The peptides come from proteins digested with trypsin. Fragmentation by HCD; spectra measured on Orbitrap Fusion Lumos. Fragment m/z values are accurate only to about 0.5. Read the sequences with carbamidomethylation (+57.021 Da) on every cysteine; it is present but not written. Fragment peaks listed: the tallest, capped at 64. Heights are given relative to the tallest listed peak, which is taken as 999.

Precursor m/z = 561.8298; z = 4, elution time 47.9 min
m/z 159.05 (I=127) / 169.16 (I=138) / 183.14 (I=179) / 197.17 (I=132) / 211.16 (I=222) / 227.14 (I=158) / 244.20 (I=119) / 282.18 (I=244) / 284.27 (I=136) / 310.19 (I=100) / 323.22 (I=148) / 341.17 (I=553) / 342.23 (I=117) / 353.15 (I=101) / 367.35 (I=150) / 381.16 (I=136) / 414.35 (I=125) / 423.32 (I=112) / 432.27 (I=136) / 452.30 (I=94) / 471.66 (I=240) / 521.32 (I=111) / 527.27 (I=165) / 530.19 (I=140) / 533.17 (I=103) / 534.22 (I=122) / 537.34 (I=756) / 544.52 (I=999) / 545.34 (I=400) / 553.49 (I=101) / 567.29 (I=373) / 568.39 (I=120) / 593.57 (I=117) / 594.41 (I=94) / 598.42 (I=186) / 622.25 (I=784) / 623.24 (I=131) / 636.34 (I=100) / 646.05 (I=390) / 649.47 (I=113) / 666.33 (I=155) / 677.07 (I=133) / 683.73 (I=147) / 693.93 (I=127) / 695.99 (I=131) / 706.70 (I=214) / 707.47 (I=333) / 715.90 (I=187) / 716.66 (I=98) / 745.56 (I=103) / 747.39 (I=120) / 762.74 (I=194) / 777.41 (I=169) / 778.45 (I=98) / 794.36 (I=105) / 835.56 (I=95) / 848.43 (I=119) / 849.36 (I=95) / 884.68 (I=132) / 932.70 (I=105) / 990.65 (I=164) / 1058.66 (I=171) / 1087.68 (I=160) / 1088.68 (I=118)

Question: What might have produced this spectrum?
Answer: VPLAPPKEPEVPPVKVPEPPK (0.99)

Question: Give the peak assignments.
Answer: [(169.16, "a2+"), (197.17, "b2+"), (244.20, "y2+"), (282.18, "a3+"), (284.27, "y5++"), (310.19, "b3+"), (323.22, "y3-H2O+"), (341.17, "y3+"), (381.16, "b4+"), (452.30, "y4-H2O+"), (530.19, "b10++"), (544.52, "y10++"), (567.29, "y5+"), (568.39, "y5+ isotope"), (622.25, "y17+++"), (646.05, "y18+++"), (666.33, "y6+"), (777.41, "y7-NH3+"), (778.45, "y7-NH3+ isotope"), (794.36, "y7+"), (835.56, "y15++"), (932.70, "y17++"), (990.65, "y9+"), (1058.66, "b10+"), (1087.68, "y10+"), (1088.68, "y10+ isotope")]

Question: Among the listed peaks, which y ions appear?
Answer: y2, y3, y5, y6, y7, y9, y10, y15, y17 and y18.

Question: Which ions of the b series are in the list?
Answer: b2, b3, b4 and b10.

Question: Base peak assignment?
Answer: m/z: 544.52 | Ion: y10++ | Description: the last 10 residues (PPVKVPEPPK), charge 2+

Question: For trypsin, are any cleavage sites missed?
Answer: 2; cleavage was missed after K7 and K15.